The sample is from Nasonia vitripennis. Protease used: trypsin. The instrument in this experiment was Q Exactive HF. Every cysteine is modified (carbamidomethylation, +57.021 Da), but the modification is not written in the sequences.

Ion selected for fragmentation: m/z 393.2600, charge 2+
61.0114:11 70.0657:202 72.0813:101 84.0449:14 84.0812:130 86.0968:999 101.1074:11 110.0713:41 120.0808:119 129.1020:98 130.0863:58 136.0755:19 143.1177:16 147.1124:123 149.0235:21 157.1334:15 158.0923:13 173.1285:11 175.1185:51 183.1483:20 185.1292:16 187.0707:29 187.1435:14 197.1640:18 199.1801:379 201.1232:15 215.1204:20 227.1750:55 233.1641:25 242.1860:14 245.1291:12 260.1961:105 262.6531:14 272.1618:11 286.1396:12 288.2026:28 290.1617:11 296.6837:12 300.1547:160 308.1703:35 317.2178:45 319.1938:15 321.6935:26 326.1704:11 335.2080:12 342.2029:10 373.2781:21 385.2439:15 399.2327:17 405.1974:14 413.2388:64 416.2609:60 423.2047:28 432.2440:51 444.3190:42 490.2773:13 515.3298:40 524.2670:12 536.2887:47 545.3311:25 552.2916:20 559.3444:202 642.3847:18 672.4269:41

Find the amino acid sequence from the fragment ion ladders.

The uncharged mass of the precursor at m/z 393.2600 (2+) is 784.505 Da.

y ions read from the C-terminal end; the starting point is water plus a proton (19.018):
y1 147.1124: +128.0946 = K
y2 260.1961: +113.0837 = L/I
y3 373.2781: +113.0820 = L/I
y4 444.3190: +71.0409 = A
y5 559.3444: +115.0254 = D
y6 672.4269: +113.0825 = L/I
Last y ion to whole peptide (MH+): 113.09 = L/I

b ladder (N-terminus first), start = proton (1.007):
b2 227.1750: +226.1677 = tentatively L/I + L/I
b3 342.2029: +115.0279 = D
b4 413.2388: +71.0359 = A
Last b ion to MH+ minus water: 354.26 = a gap, left open

The matched peptide is LIDALLK, calculated mass 784.506 Da. The steps do not tell L from I, so the letters chosen there are not shown by the ladders.

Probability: 0.90
Other contenders: ILDALIK (0.05)
Labelled peaks under the best match: {"Imm-K-NH3": 84.0812, "Imm-L/I": 86.0968, "Imm-K": 101.1074, "y(1)-H2O": 129.1020, "y(1)-NH3": 130.0863, "y(1)": 147.1124, "int AL-CO": 157.1334, "int AL": 185.1292, "int DA": 187.0707, "a(2)": 199.1801, "b(2)": 227.1750, "y(2)-H2O": 242.1860, "y(2)": 260.1961, "int IDA": 300.1547, "b(3)": 342.2029, "y(3)": 373.2781, "a(4)": 385.2439, "b(4)": 413.2388, "y(4)": 444.3190, "y(5)": 559.3444, "y(6)": 672.4269}
Likely co-fragmented peptide: GIHPFIVQLR, charge 3, m/z 393.90; its peaks: y(1) 175.1185, y(2) 288.2026, b(3) 308.1703, y(3) 416.2609, y(4) 515.3298, b(5) 552.2916